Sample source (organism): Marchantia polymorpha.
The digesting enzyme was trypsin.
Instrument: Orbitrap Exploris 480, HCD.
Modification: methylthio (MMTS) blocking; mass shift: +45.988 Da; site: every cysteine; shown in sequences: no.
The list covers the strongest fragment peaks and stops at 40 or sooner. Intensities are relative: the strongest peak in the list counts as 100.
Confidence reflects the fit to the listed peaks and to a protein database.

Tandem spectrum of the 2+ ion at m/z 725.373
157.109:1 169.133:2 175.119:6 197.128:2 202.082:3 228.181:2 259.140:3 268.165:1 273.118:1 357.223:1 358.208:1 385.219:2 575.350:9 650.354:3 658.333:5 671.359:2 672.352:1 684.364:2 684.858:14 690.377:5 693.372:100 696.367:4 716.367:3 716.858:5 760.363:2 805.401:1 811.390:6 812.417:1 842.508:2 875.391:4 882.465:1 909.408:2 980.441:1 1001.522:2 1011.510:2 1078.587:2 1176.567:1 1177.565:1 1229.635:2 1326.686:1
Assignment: RVEM[+15.9949]LDDVTVTR
Confidence: fairly high
Mods: oxidation on M4
Chemical formula: C59H104N18O22S
Calculated mass: 1448.7293 Da
Explained intensity: 77%
Bonds covered: 5 of 11
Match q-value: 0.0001
From protein: Large ribosomal subunit protein uL6 alpha-beta domain-containing protein (AXG93_1913s1940, A0A176WLA8)
Organism: Marchantia polymorpha
Precursor neutral mass: 1448.731 Da
Peak labels: [(693.372, "precursor-CH4SO++"), (575.350, "y5+"), (175.119, "y1+"), (811.390, "b7-CH4SO+"), (716.858, "precursor-NH3++"), (690.377, "y6+"), (875.391, "b7+"), (696.367, "b6-CH4SO+"), (259.140, "y2-NH3+"), (716.367, "precursor-H2O++"), (1001.522, "y9-CH4SO+"), (385.219, "b3+"), (760.363, "b6+"), (228.181, "a2+"), (1229.635, "y11-CH4SO+"), (1011.510, "b9-CH4SO+"), (157.109, "y1-H2O+"), (357.223, "a3+"), (805.401, "y7+"), (358.208, "y3-NH3+")]